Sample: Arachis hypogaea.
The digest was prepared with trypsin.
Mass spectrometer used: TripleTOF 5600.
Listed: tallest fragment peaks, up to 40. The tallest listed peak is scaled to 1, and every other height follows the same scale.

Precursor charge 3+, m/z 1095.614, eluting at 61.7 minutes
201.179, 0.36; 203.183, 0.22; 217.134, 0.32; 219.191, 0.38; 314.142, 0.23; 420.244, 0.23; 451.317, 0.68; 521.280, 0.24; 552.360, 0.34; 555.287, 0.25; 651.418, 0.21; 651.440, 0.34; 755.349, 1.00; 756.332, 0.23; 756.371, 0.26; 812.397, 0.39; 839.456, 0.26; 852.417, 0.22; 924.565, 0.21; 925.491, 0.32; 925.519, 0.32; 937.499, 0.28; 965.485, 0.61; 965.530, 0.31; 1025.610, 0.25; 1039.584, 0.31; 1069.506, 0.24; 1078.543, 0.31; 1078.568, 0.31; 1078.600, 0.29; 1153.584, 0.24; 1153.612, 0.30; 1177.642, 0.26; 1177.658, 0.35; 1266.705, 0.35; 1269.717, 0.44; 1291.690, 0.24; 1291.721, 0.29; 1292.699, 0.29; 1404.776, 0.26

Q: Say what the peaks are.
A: {"451.317": "y(1)", "651.440": "y(3)", "924.565": "y(6)", "1025.610": "y(7)", "1269.717": "y(9)", "420.244": "b(1)", "755.349": "b(4)", "852.417": "b(5)", "965.485": "b(6)", "1078.568": "b(7)", "1177.642": "b(8)", "1291.690": "b(10)", "1404.776": "b(11)", "1292.699": "b(10) isotope"}

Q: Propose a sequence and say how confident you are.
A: (+304.21)-DYGDPLLVGGIIGDVLNPFTSSVSLK(+304.21)
Posterior probability: 99%
Other candidates: none

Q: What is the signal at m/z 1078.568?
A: The peak at m/z 1078.568 belongs to b(7), i.e. the first 7 residues (DYGDPLL), charge 1+.